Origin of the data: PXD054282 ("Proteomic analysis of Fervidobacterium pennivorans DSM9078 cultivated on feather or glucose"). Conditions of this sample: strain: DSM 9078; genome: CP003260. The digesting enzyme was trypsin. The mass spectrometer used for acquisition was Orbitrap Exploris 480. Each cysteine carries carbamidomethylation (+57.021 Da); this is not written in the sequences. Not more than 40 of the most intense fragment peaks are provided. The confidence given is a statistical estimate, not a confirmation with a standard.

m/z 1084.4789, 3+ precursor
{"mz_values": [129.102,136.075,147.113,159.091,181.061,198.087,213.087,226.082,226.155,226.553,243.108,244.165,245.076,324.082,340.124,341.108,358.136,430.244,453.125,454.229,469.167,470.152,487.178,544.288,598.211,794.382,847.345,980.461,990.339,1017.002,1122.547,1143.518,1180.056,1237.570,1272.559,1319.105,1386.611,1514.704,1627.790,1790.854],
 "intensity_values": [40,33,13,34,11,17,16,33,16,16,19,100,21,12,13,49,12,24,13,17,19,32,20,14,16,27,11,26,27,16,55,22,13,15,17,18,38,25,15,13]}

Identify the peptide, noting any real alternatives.
QNDEQYDDPDLQYLKNEYWSYNWPK, probability 0.99

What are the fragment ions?
129.102,y1-H2O
136.075,imm(Y)
147.113,y1
159.091,imm(W)
213.087,int(DP)
226.082,b2-NH3
226.155,y2-H2O
243.108,b2
244.165,y2
245.076,int(DE)
340.124,b3-H2O
341.108,b3-NH3
358.136,b3
430.244,y3
454.229,int(PDLQ)
469.167,b4-H2O
470.152,b4-NH3
487.178,b4
544.288,y4
598.211,b5-NH3
794.382,y6
980.461,y7
990.339,b8-H2O
1122.547,y17++
1143.518,y8
1180.056,y18++
1237.570,y19++
1272.559,y9
1319.105,y20++
1386.611,y10
1514.704,y11
1627.790,y12
1790.854,y13

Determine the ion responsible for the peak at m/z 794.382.
Ion y6 is the peak at m/z 794.382: the last 6 residues (SYNWPK), charge 1+.